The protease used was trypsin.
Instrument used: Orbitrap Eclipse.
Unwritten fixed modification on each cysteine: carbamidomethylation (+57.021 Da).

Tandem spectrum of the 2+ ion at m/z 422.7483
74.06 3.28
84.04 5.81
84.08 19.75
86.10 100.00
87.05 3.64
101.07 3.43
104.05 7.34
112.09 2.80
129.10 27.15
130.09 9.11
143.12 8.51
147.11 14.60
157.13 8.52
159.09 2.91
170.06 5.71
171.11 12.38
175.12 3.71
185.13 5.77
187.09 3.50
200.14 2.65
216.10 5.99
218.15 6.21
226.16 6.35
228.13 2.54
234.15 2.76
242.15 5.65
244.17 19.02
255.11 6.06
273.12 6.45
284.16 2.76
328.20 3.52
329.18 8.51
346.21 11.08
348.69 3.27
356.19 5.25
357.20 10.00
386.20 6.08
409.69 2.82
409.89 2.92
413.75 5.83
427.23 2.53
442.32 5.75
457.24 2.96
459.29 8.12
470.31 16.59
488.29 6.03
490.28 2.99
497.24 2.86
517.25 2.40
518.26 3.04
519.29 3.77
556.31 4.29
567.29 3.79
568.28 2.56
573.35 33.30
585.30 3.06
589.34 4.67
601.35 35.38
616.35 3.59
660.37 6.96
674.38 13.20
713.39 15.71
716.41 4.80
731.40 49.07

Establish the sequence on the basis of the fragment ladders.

The neutral mass calculated from the precursor m/z 422.7483 and charge 2+ is 843.482 Da.

y ladder, starting at 19.018 for water plus a proton, read from the C-terminus:
y1 147.11: +128.09 = K
y2 218.15: +71.04 = A
y3 346.21: +128.06 = Q
y4 459.29: +113.08 = L/I
y6 674.38: +215.09 = a gap, perhaps N + T, or Q + S
y7 731.40: +57.02 = G
Taking the last y ion from MH+ leaves 113.09 = L/I

b series, reading in from the N-terminus, initial value a proton (1.007):
b2 171.11: +170.10 = a gap, perhaps A + V, or G + L/I
b4 386.20: +215.09 = a gap, perhaps N + T, or Q + S

That gives LG<gap 215.09>LQAK; these steps do not settle the rest. Read L as L or I.

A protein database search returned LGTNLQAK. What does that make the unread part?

TN accounts for the 215.09 gap (calc. 215.091).
Calculated mass 843.481 Da; observed 843.482 Da.

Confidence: 99%
Annotated peaks: 147.11 (y1) | 218.15 (y2) | 346.21 (y3) | 459.29 (y4) | 674.38 (y6) | 731.40 (y7) | 171.11 (b2) | 386.20 (b4) | 129.10 (y1-H2O) | 130.09 (y1-NH3) | 200.14 (y2-H2O) | 328.20 (y3-H2O) | 329.18 (y3-NH3) | 556.31 (y5-NH3) | 713.39 (y7-H2O) | 357.20 (y7-H2O++) | 143.12 (a2) | 244.17 (a3) | 413.75 (precursor-H2O++) | 216.10 (TN internal) | 228.13 (NL internal) | 242.15 (LQ internal) | 255.11 (GTN-H2O internal) | 273.12 (GTN internal) | 356.19 (NLQ internal) | 457.24 (TNLQ internal) | 74.06 (imm(T)) | 84.04 (imm(Q-NH3)) | 84.08 (imm(K-NH3)) | 86.10 (imm(L/I)) | 87.05 (imm(N)) | 101.07 (imm(Q))